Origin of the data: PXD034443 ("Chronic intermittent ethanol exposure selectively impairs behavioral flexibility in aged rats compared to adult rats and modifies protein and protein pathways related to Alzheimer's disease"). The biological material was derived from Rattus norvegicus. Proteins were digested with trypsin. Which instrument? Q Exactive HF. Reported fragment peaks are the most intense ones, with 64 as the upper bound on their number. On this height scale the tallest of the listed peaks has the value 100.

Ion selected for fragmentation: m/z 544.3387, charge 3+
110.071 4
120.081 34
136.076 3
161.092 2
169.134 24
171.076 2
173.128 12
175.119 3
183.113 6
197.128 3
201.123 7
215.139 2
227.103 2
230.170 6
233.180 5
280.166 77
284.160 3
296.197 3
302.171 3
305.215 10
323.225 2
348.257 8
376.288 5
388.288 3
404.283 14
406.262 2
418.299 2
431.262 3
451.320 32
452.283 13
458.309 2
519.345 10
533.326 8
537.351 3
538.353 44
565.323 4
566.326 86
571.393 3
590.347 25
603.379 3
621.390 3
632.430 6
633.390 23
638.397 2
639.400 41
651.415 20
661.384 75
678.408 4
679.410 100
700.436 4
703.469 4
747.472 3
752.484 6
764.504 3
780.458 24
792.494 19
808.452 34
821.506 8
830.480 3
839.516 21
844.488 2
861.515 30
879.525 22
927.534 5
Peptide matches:
* [+304.2071]-FNLISLTSK[+304.2071] | confident
Mods: a TMTpro tag on the N-terminus and a TMTpro tag on K9 | Molecular formula: C63[13C]14H129N13[15N]4O20 | Calculated mass: 1629.9951 Da | Mass error: -0.5 ppm | Explained intensity: 56% | Bond coverage: 8 of 8 | Organism: Rattus norvegicus | Measured neutral mass: 1629.994 Da | Residues whose order the peaks leave open: none
Assigned peaks:
120.081  imm(F)
173.128  int(IS-CO)
183.113  int(IS-H2O)
197.128  int(LT-H2O)
201.123  int(IS)
215.139  int(LT)
284.160  int(SLT-H2O)
302.171  int(SLT)
305.215  tag ion
451.320  y1
452.283  b1
538.353  y2
566.326  b2
621.390  y3-H2O
639.400  y3
651.415  a3
679.410  b3
752.484  y4
764.504  a4
792.494  b4
821.506  y5-H2O
839.516  y5
861.515  b5-H2O
879.525  b5